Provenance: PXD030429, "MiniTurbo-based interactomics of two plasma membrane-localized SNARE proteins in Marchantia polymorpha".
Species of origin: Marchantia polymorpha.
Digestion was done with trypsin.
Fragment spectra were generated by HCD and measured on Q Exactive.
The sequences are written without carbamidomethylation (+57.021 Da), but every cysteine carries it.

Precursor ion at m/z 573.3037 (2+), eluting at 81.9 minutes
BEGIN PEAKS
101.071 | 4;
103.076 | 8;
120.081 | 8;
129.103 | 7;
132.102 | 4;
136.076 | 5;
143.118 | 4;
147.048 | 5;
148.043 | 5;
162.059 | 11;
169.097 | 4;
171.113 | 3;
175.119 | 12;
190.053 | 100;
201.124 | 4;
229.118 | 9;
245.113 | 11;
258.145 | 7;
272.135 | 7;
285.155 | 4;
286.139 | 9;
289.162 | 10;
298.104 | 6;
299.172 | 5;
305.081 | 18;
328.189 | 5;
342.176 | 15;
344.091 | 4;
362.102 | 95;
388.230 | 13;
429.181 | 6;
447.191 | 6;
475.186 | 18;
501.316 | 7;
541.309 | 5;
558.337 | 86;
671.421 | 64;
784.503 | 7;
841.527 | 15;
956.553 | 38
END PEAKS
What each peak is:
int(GL-CO) 143.118
a1 162.059
int(GL) 171.113
y1 175.119
b1 190.053
y2-NH3 272.135
int(DGL) 286.139
y2 289.162
b3-CH4SO 298.104
b2 305.081
b3-H2O 344.091
b3 362.102
y3 388.230
a4 447.191
b4 475.186
y4 501.316
y5-NH3 541.309
y5 558.337
y6 671.421
y7 784.503
y8 841.527
y9 956.553
Best match: (+42.01)-M(+15.99)DGLIGLVNR (99%)
Modifications: acetylation on the N-terminus and oxidation on M1
Intensity explained: 83%
Order not fixed by the main ion series: none